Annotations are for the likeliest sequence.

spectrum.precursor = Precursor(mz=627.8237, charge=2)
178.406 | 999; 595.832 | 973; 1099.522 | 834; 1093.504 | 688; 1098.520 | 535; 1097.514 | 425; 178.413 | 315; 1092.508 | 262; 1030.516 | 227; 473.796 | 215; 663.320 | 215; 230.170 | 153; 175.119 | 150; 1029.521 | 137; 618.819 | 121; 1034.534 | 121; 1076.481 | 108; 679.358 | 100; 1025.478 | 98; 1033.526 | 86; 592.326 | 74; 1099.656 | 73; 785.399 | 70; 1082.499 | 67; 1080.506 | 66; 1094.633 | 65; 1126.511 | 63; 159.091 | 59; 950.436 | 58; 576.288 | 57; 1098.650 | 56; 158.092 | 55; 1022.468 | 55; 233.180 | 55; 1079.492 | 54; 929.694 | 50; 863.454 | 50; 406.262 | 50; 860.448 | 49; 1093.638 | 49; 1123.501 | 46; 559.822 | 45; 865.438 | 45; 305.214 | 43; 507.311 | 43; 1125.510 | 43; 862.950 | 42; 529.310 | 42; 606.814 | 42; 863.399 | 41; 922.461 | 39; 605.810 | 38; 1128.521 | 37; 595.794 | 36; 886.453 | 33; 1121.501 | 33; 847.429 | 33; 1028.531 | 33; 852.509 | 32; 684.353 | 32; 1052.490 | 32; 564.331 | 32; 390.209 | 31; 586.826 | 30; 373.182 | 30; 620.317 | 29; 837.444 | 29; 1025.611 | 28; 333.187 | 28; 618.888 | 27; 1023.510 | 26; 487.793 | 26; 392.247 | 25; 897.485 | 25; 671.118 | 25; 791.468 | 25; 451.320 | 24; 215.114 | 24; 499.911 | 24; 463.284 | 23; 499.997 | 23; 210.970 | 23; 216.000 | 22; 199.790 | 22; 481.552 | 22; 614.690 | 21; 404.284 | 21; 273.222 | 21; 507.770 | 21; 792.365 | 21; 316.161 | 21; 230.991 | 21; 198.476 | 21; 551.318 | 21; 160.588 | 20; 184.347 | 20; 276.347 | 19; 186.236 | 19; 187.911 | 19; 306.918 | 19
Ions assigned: 175.119 y1 +R; 333.187 y3 +TG; 390.209 y4 +G; 576.288 y5 +W; 663.320 y6 +S; 792.365 y7 +E; 863.399 y8 +A; 392.247 b1 +[TMTpro]-S; 463.284 b2 +A; 592.326 b3 +E; 679.358 b4 +S; 865.438 b5 +W; 922.461 b6 +G; 1023.510 b7 +T; 158.092 y1-NH3; 215.114 y2-NH3; 316.161 y3-NH3; 373.182 y4-NH3; 847.429 b5-H2O; 564.331 a3; 837.444 a5; 618.819 p-H2O²⁺; 159.091 immonium W; 305.214 tag ion
Call: [TMTpro]-SAESWGTGR
Assignment confidence: fairly confident, 90%
Calculated monoisotopic mass: 1253.6325 Da | Cleavages seen: 8 of 8 | Protein match: Large ribosomal subunit protein uL4 (RPL4, P36578) | Protein's organism: Homo sapiens | Measured neutral mass: 1253.633 Da | Termini: one end was not made by the enzyme | Order not fixed by the main ion series: none

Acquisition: The sample originates from Homo sapiens. Recorded for this sample: strain: HCT116; material: cell lysate; extract: soluble fraction after 48-58 °C heat gradient; multiplexed treatments: water control, O-acetyl-ADP-ribose, ADP-ribose, nicotinamide, NAD, AMP (1 mM each). Digested with trypsin. Note that the data were acquired on Orbitrap Fusion Lumos with HCD fragmentation.